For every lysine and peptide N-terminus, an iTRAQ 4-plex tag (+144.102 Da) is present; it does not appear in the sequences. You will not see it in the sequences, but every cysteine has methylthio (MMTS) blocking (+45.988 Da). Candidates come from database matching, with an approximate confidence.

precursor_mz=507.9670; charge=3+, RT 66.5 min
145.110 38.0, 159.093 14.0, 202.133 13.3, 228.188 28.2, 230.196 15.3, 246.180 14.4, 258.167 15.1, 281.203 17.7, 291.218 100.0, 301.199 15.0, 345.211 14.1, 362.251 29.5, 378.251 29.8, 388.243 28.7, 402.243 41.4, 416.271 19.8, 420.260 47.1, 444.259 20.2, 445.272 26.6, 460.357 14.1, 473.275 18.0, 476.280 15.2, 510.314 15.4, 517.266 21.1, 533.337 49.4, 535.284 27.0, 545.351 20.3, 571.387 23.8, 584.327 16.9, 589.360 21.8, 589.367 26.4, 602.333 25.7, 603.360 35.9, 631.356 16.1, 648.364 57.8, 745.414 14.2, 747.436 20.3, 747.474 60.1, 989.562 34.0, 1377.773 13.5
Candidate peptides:
1. AKTWVDLEK (high, 99%)
Mods: only the fixed ones
Calculated mass: 1520.8928 Da
Backbone bonds with an ion: 5 of 8
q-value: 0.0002
Residues the ladder does not order: A1-W4
Peak identities: [(145.110, "tag ion"), (159.093, "imm(W)"), (258.167, "y3-H2O++"), (291.218, "y1+"), (388.243, "b4++"), (402.243, "y2-H2O+"), (420.260, "y2+"), (460.357, "a2+"), (533.337, "y3+"), (571.387, "b3-H2O+"), (648.364, "y4+"), (747.436, "y5+"), (989.562, "b6+")]

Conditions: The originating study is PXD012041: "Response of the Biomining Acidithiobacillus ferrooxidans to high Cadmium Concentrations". Organism(s): Acidithiobacillus ferrooxidans ATCC 53993. Sample details: strain: ATCC 53993; material: cells; itraq mix: control (114), adapted to 100 mM CdSO4 (115), 60 min shock in 75 mM CdSO4 (116). enzyme=trypsin. MS instrument: TripleTOF 5600.